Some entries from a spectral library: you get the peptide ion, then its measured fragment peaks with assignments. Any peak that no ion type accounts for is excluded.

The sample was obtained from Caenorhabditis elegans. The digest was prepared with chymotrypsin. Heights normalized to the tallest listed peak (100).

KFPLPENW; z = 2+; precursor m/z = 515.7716
> 102.055 6 = imm E
> 120.081 18 = imm F
> 159.092 100 = imm W
> 205.097 52 = y1
> 258.161 10 = b2-H2O
> 276.171 20 = b2
> 302.114 42 = y2-NH3
> 319.140 27 = y2
> 341.146 76 = internal PEN
> 358.213 11 = internal FPL
> 437.241 18 = internal PLPE
> 458.313 24 = a4
> 469.282 19 = b4-NH3
> 486.308 53 = b4
> 528.209 20 = y4-NH3
> 545.237 33 = y4
> 551.282 9 = internal PLPEN
> 640.308 15 = y5-H2O
> 826.446 11 = b7
Chance of being right: 99%

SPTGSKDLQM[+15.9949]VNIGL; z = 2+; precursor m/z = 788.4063
> 157.097 60 = a2
> 171.113 37 = y2-H2O
> 185.092 59 = b2
> 189.124 21 = y2
> 268.129 20 = b3-H2O
> 286.140 60 = b3
> 325.151 14 = b4-H2O
> 343.162 26 = b4
> 357.177 21 = internal DLQ
> 361.155 23 = internal M[+15.9949]VN
> 430.196 19 = b5
> 558.288 23 = b6
> 580.787 17 = b11²⁺
> 655.306 21 = b7-H2O
> 673.318 32 = b7
> 758.408 14 = a8
> 786.403 34 = b8
> 914.459 86 = b9
> 997.497 90 = b10-CH4SO
> 1043.487 16 = b10-H2O
> 1061.497 100 = b10
> 1096.569 17 = b11-CH4SO
> 1132.568 21 = a11
> 1160.566 19 = b11
> 1210.610 25 = b12-CH4SO
> 1274.610 28 = b12
Chance of being right: 99%

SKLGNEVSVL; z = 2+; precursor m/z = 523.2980
> 102.055 7 = imm E
> 132.102 100 = y1
> 159.113 50 = internal VS-CO
> 171.114 8 = internal LG
> 187.108 41 = internal VS
> 198.124 8 = b2-H2O
> 201.124 22 = internal EV-CO
> 216.134 35 = b2
> 229.119 33 = internal EV
> 231.171 45 = y2
> 244.093 11 = internal NE
> 285.156 16 = internal LGN
> 301.115 17 = internal GNE
> 311.208 12 = b3-H2O
> 315.167 7 = b6²⁺
> 329.219 12 = b3
> 343.162 7 = internal NEV
> 400.183 11 = internal GNEV
> 414.199 27 = internal LGNE
> 483.258 9 = b5-NH3
> 500.284 10 = b5
> 611.315 11 = b6-H2O
> 629.326 55 = b6
> 700.400 19 = a7
> 710.384 8 = b7-H2O
> 728.394 36 = b7
> 787.432 7 = a8
> 797.415 67 = b8-H2O
> 815.427 65 = b8
> 886.498 7 = a9
> 896.483 16 = b9-H2O
> 914.493 20 = b9
Chance of being right: 99%

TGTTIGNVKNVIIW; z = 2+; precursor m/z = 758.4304
> 159.077 23 = b2
> 159.092 22 = imm W
> 185.165 11 = internal VI-CO
> 186.124 10 = internal NV-CO
> 199.181 20 = internal II-CO
> 205.098 98 = y1
> 213.160 10 = internal VI
> 214.119 39 = internal NV
> 227.176 11 = internal II
> 242.114 20 = b3-H2O
> 260.125 16 = b3
> 318.182 60 = y2
> 327.203 27 = internal NVI
> 343.163 71 = b4-H2O
> 361.173 20 = b4
> 440.287 16 = internal NVII
> 446.263 11 = a5
> 455.298 21 = internal KNVI
> 456.250 21 = b5-H2O
> 474.257 12 = b5
> 484.762 13 = b10-H2O²⁺
> 534.300 13 = b11-H2O²⁺
> 726.378 19 = b8-H2O
> 727.361 14 = b8-NH3
> 744.391 25 = b8
> 872.486 11 = b9
> 968.527 28 = b10-H2O
> 969.510 12 = b10-NH3
> 986.531 46 = b10
> 1057.604 17 = a11
> 1067.586 13 = b11-H2O
> 1085.600 100 = b11
> 1181.662 11 = b12-NH3
> 1198.683 47 = b12
Chance of being right: 99%

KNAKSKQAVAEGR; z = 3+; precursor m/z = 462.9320
> 175.119 22 = y1
> 200.140 19 = internal AK
> 215.115 12 = y2-NH3
> 232.141 50 = y2
> 356.691 21 = y7-H2O²⁺
> 361.184 19 = y3
> 401.216 15 = internal NAKS
> 415.194 13 = y4-NH3
> 432.221 100 = y4
> 531.290 71 = y5
> 572.827 13 = y11²⁺
> 602.328 74 = y6
> 629.844 20 = y12²⁺
> 730.386 37 = y7
> 858.478 33 = y8
> 945.516 59 = y9
Chance of being right: 99%